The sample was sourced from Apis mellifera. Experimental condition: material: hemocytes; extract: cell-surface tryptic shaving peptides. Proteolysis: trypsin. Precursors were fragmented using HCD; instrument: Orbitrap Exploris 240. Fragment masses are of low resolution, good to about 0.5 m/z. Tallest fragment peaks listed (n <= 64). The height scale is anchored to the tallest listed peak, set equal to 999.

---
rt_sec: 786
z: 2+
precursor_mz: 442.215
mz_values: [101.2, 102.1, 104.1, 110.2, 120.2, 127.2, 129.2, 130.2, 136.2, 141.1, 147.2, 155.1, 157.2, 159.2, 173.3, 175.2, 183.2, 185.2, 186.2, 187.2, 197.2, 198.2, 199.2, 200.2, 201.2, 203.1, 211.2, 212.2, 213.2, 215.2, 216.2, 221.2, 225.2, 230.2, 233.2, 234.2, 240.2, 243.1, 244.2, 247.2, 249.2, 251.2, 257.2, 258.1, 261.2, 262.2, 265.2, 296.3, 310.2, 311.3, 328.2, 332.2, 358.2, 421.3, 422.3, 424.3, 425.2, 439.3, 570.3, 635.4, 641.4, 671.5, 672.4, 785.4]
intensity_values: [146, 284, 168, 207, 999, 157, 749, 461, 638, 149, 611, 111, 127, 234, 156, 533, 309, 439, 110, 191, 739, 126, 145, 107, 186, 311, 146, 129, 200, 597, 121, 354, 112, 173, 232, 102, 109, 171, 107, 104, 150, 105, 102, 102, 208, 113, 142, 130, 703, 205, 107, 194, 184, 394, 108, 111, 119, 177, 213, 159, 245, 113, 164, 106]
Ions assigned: 102.1 a1, 104.1 immonium M, 129.2 y1-H2O, 136.2 immonium Y, 147.2 y1, 215.2 a2, 225.2 b2-H2O, 243.1 b2, 296.3 b3-H2O, 310.2 y2, 439.3 y3, 570.3 y4, 641.4 y5
Shortlist:
- ELAMEYK	high, 99%
Modifications: none
Formula: C39H62N8O13S
Bonds covered: 5 of 6
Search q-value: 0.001
Protein match: Laminin subunit beta-2 (LOC726736, A0A7M7H5U2)
Protein's organism: Apis mellifera
Precursor neutral mass: 882.415 Da
Residues whose order the peaks leave open: E1-L2